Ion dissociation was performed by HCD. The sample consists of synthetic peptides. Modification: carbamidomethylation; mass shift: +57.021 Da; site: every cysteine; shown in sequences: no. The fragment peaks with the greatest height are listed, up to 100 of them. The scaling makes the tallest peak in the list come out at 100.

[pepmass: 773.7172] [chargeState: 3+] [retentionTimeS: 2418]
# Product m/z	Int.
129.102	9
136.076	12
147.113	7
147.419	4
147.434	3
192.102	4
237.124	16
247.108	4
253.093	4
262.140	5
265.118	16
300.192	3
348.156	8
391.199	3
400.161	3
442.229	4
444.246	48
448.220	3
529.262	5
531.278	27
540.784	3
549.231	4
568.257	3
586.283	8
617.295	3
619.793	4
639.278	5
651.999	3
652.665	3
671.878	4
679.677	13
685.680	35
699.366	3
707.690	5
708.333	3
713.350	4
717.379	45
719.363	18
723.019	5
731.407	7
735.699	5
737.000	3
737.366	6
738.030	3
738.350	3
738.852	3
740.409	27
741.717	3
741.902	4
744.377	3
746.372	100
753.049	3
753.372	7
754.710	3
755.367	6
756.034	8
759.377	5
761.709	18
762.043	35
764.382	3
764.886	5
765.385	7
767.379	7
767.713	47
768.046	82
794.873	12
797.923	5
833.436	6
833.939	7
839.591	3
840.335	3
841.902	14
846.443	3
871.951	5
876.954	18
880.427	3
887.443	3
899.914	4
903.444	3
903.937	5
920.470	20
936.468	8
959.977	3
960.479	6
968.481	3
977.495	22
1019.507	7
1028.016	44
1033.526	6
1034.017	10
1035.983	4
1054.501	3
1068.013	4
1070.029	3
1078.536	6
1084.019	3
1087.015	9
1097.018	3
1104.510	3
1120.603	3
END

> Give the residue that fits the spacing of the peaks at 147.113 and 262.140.
The two peaks differ by 115.027; this matches aspartate (D), residue mass 115.027.

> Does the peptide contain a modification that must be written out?
No, none to report.

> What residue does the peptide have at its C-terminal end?
The residue is lysine (K).

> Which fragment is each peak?
y1 +K: 147.11
y2 +D: 262.14
y3 +W: 448.22
y6 +LGL: 731.41
y7 +D: 846.44
y11++: 671.88
y12++ +H: 740.41
y13++ +D: 797.92
y14++ +A: 833.44
y15++ +S: 876.95
y16++ +S: 920.47
y17++ +N: 977.50
y17+++: 652.00
y18++ +T: 1028.02
y18+++: 685.68
y19++ +T: 1078.54
y19+++: 719.36
b2 +YT: 265.12
b8: 840.34
b13++: 737.37
b14++ +D: 794.87
b17++ +LGL: 936.47
b19++ +WD: 1087.02
y1-H2O: 129.10
y17-H2O++: 968.48
y18-NH3++: 1019.51
y19-NH3++: 1070.03
b2-H2O: 247.11
b3-H2O: 348.16
b5-H2O: 549.23
a2: 237.12
precursor-H2O+++: 767.71
precursor-NH3+++: 768.05
internal-DH: 253.09
immonium Y: 136.08
y14++ M+1: 833.94

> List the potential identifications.
#1 YTTNSSADHRVQLDLGLWDK [confident, 99%]